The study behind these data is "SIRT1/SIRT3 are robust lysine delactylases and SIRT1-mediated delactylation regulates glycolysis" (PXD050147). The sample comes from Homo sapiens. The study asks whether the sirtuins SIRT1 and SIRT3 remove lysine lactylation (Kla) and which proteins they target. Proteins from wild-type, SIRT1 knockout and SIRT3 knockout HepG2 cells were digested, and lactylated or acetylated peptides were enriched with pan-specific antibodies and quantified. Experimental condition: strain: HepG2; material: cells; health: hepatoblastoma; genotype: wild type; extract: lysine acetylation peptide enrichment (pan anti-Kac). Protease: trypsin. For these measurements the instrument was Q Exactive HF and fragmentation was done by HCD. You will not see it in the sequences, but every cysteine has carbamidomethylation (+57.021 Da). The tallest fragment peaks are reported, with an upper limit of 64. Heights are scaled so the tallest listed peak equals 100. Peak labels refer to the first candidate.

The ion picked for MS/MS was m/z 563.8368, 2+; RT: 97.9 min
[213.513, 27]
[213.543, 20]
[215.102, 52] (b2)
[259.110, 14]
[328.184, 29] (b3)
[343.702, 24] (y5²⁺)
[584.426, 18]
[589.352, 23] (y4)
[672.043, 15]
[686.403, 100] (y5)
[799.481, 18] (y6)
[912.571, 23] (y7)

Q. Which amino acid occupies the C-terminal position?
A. R, that is, arginine.

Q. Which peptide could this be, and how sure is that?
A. DVLIPK[Acetyl]IMR
Estimated probability: 0.99

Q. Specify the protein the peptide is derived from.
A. COX assembly mitochondrial protein homolog (CMC1, Q7Z7K0), residues 16 to 24.